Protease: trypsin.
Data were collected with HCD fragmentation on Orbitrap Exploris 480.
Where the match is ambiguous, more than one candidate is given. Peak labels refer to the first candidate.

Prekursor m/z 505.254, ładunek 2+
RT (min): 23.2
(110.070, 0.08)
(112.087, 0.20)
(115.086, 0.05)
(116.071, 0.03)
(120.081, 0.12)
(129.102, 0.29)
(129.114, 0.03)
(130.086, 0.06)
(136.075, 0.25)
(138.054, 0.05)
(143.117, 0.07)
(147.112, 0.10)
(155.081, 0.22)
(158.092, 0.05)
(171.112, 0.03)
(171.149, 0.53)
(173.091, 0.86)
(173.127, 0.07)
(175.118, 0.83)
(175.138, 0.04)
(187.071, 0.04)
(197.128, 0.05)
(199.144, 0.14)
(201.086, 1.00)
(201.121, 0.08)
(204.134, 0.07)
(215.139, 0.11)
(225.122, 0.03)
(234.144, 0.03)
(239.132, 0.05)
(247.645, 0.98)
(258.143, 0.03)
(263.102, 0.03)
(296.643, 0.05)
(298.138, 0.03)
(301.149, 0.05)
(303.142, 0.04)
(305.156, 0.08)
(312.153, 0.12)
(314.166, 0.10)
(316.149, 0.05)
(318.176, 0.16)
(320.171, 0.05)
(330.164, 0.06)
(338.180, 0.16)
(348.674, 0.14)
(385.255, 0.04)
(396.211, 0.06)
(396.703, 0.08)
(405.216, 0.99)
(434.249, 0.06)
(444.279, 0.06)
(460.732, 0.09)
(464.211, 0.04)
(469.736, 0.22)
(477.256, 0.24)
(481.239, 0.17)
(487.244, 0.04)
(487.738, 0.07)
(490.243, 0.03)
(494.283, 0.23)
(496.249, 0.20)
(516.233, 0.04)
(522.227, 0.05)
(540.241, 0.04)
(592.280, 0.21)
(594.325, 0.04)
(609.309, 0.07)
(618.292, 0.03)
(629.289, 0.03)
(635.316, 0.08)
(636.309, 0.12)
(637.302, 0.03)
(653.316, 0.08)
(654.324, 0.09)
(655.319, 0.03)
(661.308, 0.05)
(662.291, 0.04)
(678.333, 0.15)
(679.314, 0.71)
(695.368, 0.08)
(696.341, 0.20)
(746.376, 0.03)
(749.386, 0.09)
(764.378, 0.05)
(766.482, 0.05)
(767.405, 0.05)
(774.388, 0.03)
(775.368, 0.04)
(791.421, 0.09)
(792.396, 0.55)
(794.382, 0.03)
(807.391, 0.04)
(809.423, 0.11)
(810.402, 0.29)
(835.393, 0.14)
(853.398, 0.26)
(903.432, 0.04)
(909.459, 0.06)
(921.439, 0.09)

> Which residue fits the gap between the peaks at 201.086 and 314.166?
For a gap of 113.080, the match is leucine or isoleucine (L/I), with residue mass 113.084.

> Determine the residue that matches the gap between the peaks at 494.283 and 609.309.
Subtraction gives 115.026, which matches the residue mass of aspartate (D) (115.027).

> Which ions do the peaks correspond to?
- 175.118: y1
- 494.283: y3
- 609.309: y4
- 305.156: y4^2+
- 696.341: y5
- 348.674: y5^2+
- 809.423: y6
- 405.216: y6^2+
- 469.736: y7^2+
- 201.086: b2
- 314.166: b3
- 516.233: b5
- 835.393: b7
- 158.092: y1-17
- 477.256: y3-17
- 592.280: y4-17
- 296.643: y4-17^2+
- 678.333: y5-18
- 679.314: y5-17
- 791.421: y6-18
- 792.396: y6-17
- 396.211: y6-18^2+
- 396.703: y6-17^2+
- 921.439: y7-17
- 460.732: y7-18^2+
- 173.091: a2
- 496.249: prec-18^2+
- 173.127: internal LS-28
- 201.121: internal LS
- 298.138: internal LSD-18
- 312.153: internal ELS-18
- 316.149: internal LSD
- 320.171: internal YR
- 330.164: internal ELS
- 522.227: internal SDYR
- 112.087: R-17 immonium
- 129.114: R immonium
- 136.075: Y immonium

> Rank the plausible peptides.
AELSDYRR
Match probability: 98%